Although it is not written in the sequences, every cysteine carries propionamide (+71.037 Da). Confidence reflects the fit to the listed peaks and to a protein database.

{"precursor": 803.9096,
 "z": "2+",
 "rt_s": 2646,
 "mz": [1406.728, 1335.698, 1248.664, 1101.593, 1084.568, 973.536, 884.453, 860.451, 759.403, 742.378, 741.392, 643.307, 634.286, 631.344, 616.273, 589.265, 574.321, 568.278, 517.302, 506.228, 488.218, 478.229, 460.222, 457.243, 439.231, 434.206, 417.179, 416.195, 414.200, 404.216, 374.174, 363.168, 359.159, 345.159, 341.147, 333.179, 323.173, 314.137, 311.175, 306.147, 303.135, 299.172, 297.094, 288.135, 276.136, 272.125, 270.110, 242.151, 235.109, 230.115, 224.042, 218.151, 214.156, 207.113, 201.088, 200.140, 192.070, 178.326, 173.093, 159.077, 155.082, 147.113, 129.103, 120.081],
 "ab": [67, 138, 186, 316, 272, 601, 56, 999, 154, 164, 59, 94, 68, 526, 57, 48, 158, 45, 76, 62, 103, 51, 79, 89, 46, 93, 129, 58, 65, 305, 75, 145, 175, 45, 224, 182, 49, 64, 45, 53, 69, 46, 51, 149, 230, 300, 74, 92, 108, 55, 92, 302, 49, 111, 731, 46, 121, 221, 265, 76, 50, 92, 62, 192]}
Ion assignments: imm. F = 120.081, y1-H2O = 129.103, y1 = 147.113, int(AS) = 159.077, a2 = 173.093, y2-H2O = 200.140, b2 = 201.088, int(SF-CO) = 207.113, int(QI-CO) = 214.156, y2 = 218.151, int(TQ) = 230.115, int(SF) = 235.109, int(QI) = 242.151, b3 = 272.125, int(FQ) = 276.136, int(ASF-H2O) = 288.135, int(GGIA) = 299.172, int(ASF) = 306.147, y3 = 333.179, b4-H2O = 341.147, int(SFQ-H2O) = 345.159, b4 = 359.159, int(SFQ) = 363.168, y4 = 404.216, int(ASFQ) = 434.206, a5 = 478.229, b5-H2O = 488.218, b5 = 506.228, y5 = 517.302, y6 = 574.321, b6-H2O = 616.273, y7 = 631.344, b6 = 634.286, y8-H2O = 741.392, y8-NH3 = 742.378, y8 = 759.403, y9 = 860.451, y10 = 973.536, y11-NH3 = 1084.568, y11 = 1101.593, y12 = 1248.664, y13 = 1335.698, y14 = 1406.728
ID: AEASFQITQGGIADAK
Confidence in the match: 0.99
Elemental formula: C69H111N19O25
Monoisotopic mass: 1605.7999 Da
Precursor mass error: +3.0 ppm
Cleavages seen: 14 of 15
Order not shown by the fragments: A1-E2

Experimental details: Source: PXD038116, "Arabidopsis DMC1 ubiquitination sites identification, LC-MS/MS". The sample: organism: Arabidopsis thaliana; material: recombinant DMC1 protein purified from Escherichia coli; treatment: in vitro ubiquitination assay. Peptides were produced with trypsin as the protease. Instrument used: Orbitrap Fusion Lumos.